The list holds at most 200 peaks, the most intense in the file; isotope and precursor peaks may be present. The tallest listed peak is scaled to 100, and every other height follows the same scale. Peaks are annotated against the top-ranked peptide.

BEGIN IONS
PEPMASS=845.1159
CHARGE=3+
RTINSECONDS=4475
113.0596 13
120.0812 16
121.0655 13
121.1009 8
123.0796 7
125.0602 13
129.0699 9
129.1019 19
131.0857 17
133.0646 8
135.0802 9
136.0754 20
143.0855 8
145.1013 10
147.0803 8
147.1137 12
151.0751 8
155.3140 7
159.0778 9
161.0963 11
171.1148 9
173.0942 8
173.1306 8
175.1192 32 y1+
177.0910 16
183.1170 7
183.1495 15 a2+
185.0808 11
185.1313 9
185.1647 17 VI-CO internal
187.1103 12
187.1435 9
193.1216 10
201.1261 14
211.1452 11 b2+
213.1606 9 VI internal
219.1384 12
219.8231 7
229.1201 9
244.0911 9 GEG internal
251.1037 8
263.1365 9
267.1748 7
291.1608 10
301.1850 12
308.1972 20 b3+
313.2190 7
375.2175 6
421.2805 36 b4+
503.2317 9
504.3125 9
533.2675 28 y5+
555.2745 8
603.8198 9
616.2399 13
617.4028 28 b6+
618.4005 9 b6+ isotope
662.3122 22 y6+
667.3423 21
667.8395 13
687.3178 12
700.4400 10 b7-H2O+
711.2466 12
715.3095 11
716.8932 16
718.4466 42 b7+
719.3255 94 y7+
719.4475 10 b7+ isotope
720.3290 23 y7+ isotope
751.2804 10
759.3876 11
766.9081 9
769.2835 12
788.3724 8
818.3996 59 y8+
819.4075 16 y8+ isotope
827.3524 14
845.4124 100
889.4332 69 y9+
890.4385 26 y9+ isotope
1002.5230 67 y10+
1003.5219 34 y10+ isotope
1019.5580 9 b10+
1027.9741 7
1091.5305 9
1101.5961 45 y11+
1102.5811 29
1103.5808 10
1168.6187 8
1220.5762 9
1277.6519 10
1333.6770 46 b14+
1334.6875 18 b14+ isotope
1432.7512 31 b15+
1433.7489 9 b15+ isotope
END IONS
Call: LPPLPVTPGM(ox)EGAGVVIAVGEGVSDR (98%)
Modifications: oxidation on M10
Calculated monoisotopic mass: 2532.3258 Da
Matched intensity: 51%
From protein: Synaptic vesicle membrane protein VAT-1 homolog (VAT1, Q99536)
Location: 103-128
Protein's organism: Homo sapiens

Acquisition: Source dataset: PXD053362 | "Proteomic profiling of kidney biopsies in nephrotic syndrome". The sample was taken from Homo sapiens. Kidney biopsies from children and adults with idiopathic nephrotic syndrome, classified as minimal change disease or focal segmental glomerulosclerosis across three age groups, were laser-microdissected into glomeruli and tubulointerstitium and analysed by label-free proteomics. The aim was to find proteomic patterns related to histological pattern and age. Conditions of this sample: material: laser-microdissected kidney biopsy tissue (FFPE); clinical group: idiopathic nephrotic syndrome. Enzyme: trypsin. Mass spectrometer Orbitrap Exploris 480, fragmentation HCD.